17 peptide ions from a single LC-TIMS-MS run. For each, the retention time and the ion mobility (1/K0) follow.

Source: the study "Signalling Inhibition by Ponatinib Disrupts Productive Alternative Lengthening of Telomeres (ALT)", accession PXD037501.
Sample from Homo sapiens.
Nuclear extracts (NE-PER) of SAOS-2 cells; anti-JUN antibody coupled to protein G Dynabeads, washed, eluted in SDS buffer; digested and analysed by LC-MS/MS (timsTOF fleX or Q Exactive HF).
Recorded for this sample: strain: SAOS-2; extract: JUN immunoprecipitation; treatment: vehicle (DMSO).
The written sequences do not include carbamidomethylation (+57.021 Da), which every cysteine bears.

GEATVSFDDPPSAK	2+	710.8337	31.2	0.912
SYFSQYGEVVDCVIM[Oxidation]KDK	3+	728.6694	71.7	0.930
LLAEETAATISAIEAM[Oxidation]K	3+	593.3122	72.3	0.867
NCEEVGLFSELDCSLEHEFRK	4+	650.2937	77.2	0.839
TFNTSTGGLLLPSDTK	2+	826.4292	55.3	1.022
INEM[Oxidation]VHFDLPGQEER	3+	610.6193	45.0	0.738
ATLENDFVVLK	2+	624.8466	59.0	0.901
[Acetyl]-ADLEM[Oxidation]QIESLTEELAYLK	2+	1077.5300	93.6	1.233
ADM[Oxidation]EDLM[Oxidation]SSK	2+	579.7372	11.4	0.836
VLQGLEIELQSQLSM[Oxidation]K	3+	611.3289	73.9	0.834
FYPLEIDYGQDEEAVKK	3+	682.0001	57.9	0.840
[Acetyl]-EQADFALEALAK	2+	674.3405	71.7	0.909
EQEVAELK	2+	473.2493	16.8	0.793
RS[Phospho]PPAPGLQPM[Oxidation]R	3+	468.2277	19.8	0.714
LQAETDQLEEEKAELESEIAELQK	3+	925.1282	77.8	0.973
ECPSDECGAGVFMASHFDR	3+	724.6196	48.2	0.956
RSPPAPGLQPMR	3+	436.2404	21.1	0.742